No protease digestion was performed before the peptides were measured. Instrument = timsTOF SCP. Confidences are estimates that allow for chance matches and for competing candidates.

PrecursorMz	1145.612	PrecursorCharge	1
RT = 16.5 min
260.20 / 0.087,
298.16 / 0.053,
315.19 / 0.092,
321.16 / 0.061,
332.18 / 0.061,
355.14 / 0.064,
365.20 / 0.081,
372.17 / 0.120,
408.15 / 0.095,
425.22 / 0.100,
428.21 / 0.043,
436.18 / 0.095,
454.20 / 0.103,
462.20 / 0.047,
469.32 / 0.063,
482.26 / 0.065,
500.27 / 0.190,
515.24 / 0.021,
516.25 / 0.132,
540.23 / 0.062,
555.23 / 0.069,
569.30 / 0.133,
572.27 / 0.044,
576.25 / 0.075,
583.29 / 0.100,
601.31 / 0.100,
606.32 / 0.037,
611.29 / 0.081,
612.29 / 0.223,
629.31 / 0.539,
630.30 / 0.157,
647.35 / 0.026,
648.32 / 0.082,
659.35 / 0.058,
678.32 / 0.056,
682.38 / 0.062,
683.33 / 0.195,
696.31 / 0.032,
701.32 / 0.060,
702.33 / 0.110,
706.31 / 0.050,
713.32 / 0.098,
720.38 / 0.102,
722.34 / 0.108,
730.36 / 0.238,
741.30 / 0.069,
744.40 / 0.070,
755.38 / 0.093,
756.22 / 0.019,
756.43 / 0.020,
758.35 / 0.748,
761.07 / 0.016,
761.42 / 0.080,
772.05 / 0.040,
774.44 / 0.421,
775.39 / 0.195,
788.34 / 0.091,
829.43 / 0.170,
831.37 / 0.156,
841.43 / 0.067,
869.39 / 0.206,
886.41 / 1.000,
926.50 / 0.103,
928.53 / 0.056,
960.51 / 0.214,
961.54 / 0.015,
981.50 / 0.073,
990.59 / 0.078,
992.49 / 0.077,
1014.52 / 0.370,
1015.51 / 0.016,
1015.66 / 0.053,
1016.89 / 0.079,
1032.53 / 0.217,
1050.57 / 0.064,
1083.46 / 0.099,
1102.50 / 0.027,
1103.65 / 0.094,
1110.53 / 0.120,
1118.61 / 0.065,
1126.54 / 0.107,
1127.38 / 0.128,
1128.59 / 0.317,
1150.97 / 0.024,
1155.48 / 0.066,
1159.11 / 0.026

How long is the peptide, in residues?
A total of 9 residues.

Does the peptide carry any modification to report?
No, none.

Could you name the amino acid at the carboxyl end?
Leucine or isoleucine, written L/I.

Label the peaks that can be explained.
y2 +KL = 260.20, y6 = 774.44, y7 +W = 960.51, b3 +GQW = 372.17, b4 +K = 500.27, b5 +E = 629.31, b6 +E = 758.35, b7 +Q = 886.41, b8 +K = 1014.52, y6-H2O = 756.43, b4-H2O = 482.26, b5-H2O = 611.29, b5-NH3 = 612.29, b6-NH3 = 741.30, b7-NH3 = 869.39, a5 = 601.31, a6 = 730.36, precursor-NH3 = 1128.59, int. WK = 315.19, int. KEEQ = 515.24, b8 M+1 = 1015.51

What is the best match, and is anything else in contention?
{"GQWKEEQKL": "very high"}

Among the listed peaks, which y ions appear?
y2, y6 and y7.